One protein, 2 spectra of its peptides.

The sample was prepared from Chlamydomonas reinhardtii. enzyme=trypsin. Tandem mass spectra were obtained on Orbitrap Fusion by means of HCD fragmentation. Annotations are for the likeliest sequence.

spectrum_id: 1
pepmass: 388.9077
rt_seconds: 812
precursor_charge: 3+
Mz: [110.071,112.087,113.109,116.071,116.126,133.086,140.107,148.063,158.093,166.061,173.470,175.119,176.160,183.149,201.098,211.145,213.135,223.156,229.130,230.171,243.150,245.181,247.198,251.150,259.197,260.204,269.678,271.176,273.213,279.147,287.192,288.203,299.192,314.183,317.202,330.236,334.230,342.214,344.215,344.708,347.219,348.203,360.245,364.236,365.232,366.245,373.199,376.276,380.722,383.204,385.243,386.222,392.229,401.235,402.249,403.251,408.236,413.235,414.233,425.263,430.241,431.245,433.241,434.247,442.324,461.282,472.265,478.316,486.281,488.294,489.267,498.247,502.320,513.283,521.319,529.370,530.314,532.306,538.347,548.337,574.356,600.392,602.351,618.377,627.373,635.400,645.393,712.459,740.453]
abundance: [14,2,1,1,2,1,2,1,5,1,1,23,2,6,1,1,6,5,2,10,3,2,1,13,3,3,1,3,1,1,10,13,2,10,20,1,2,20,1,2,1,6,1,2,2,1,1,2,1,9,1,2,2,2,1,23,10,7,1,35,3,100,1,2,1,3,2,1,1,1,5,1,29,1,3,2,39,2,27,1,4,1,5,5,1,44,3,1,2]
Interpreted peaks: H immonium (110.07); R-17 immonium (112.09); y1-17 (158.09); y1 (175.12); int PL-28 (183.15); int PL (211.15); y3^2 (213.14); int LH-28 (223.16); tag ion (230.17); int LH (251.15); y4^2 (269.68); y2-17 (271.18); y2 (288.20); b1 (317.20); int PLH (348.20); int LHL (364.24); a2 (403.25); y3-17 (408.24); b2-18 (413.24); y3 (425.26); b2 (431.25); a3 (502.32); b3-17 (513.28); y4-17 (521.32); b3 (530.31); y4 (538.35); y5-17 (618.38); b4 (627.37); y5 (635.40); a5 (712.46); b5 (740.45)
Leading candidate: (tmt)-SNVPLHLR (0.99)

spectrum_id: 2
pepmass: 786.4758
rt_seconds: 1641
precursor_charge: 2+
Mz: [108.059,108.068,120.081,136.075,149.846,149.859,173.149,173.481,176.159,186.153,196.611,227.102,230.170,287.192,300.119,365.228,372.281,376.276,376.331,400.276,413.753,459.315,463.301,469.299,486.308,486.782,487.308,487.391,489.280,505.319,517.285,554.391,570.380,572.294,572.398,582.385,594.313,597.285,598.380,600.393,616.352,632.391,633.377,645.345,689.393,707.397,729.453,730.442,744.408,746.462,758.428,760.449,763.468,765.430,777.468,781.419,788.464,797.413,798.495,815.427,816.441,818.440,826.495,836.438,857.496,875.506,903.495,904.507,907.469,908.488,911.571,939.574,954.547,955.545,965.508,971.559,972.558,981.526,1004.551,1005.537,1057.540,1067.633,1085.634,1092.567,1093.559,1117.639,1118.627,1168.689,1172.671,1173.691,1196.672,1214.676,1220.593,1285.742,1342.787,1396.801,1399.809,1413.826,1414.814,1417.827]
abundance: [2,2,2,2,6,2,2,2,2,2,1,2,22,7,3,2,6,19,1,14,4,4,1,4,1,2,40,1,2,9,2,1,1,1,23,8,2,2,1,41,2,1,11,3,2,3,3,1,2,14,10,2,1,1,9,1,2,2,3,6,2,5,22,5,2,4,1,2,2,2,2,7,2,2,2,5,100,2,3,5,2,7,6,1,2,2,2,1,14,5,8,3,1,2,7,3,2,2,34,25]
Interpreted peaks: int PE (227.10); tag ion (230.17); b1 (287.19); a2 (372.28); y1 (376.28); b2 (400.28); a3 (459.32); b3-18 (469.30); y6^2 (486.78); b3 (487.31); y2 (505.32); a4 (572.40); b4-18 (582.39); int PELQE (597.29); b4 (600.39); y3-17 (616.35); y3 (633.38); y4 (746.46); p-18^2 (777.47); a6 (798.50); b6 (826.50); y5-18 (857.50); y5 (875.51); b7 (939.57); y6-18 (954.55); y6-18 13C (955.55); y6 (972.56); b8 (1067.63); y7 (1085.63); y8 (1172.67); b9 (1196.67)
Leading candidate: (tmt)-GLSIPELQEK(tmt) (0.99)

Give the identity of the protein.
Citrate synthase (CHLRE_12g514750v5, A8JHC9).

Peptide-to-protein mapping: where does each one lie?
GLSIPELQEK (99-108), SNVPLHLR (149-156).

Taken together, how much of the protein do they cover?
Coverage = 18/469 residues = 4%.